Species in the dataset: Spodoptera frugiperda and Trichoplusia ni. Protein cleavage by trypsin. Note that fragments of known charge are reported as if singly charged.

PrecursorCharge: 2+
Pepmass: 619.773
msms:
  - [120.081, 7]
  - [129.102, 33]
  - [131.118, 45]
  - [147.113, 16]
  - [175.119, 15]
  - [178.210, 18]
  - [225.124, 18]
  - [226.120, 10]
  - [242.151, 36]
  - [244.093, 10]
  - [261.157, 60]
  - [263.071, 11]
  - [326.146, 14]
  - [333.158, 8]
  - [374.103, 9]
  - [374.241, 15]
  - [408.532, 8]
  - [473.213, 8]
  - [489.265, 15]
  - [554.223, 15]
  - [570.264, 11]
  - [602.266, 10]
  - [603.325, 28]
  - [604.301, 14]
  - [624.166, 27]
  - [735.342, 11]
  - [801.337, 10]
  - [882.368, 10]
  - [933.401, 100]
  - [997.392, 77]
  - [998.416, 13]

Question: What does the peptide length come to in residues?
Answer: The peptide has 10 residues.

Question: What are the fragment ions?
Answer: 147.113: y1, 261.157: y2, 374.241: y3, 489.265: y4, 604.301: y5, 735.342: y6, 882.368: y7, 997.392: y8, 242.151: b2, 129.102: y1-H2O, 933.401: y8-CH4SO, 554.223: y9-H2O^2, 225.124: b2-NH3, 244.093: QD internal, 263.071: DM[Oxidation] internal

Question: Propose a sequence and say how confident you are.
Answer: LQDM[Oxidation]MDDINK, probable, 90% / LQDMM[Oxidation]DDINK, unlikely, 10%
Localization is not certain.

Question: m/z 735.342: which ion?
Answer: m/z 735.342 = y6; the last 6 residues (MDDINK), charge 1+.

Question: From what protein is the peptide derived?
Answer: Maternal protein tudor isoform X1 (LOC118272723, A0A9R0D980, Spodoptera frugiperda), residues 361 to 370; the same sequence is also encoded elsewhere (other genes: 2).

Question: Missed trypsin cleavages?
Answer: Missed sites: 0.